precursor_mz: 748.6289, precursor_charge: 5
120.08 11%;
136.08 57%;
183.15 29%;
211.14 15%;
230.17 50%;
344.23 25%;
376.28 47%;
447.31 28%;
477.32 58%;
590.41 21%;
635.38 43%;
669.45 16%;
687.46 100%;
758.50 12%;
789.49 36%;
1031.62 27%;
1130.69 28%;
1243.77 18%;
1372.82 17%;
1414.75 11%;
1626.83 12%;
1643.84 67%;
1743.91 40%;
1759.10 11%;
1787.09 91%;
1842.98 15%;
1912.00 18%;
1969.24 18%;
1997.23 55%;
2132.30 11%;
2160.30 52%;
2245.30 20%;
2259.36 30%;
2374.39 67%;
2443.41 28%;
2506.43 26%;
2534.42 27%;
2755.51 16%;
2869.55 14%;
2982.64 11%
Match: [+229.1629]-SK[+229.1629]DIEVLEGK[+229.1629]PIYVDC[+57.0215]YGNLAPLTK[+229.1629]
Confidence: 0.99
Also possible: none
PTMs: a TMT 6/10/11-plex tag on the N-terminus, a TMT 6/10/11-plex tag on K2, a TMT 6/10/11-plex tag on K10, carbamidomethylation on C16 and a TMT 6/10/11-plex tag on K25 | Calculated mass: 3738.1089 Da | Error: -0.2 ppm | Backbone bonds with an ion: 16 of 24 | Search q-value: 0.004 | Protein match: Ankyrin-3 (ANK3, Q12955) | Location: 1354-1378 | Organism: Homo sapiens | Neutral mass: 3738.108 Da | Residues whose order the peaks leave open: S1-D3, I4-E5, G9-K10, P11-I12, Y17-L20
Explained peaks: y1 at 376.28; y2 at 477.32; y3 at 590.41; y4 at 687.46; y4(2+) at 344.23; y5 at 758.50; b3 at 789.49; b5 at 1031.62; b6 at 1130.69; b7 at 1243.77; b8 at 1372.82; b10 at 1787.09; b12 at 1997.23; b13 at 2160.30; b14 at 2259.36; b15 at 2374.39; b16 at 2534.42; y4-H2O at 669.45; a10 at 1759.10; a12 at 1969.24; a13 at 2132.30; a16 at 2506.43; int(PI-CO) at 183.15; int(PI) at 211.14; Y immonium at 136.08; tag ion at 230.17

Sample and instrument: Organism(s): Homo sapiens. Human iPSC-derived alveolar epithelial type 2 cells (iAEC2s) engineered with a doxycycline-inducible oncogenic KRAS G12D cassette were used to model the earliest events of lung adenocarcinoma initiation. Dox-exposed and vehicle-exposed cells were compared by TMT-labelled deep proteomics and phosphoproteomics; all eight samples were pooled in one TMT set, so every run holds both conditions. Sample conditions: strain: iPSC line with NKX2-1 GFP and SFTPC tdTomato reporters; material: iPSC-derived alveolar epithelial type 2 cells; genotype: doxycycline-inducible KRAS G12D in AAVS1; extract: whole proteome; tmt mix: doxycycline vs vehicle. Proteolysis: trypsin. MS used: Q Exactive HF-X. Fragment peaks have been charge-reduced to 1+ wherever their charge could be determined.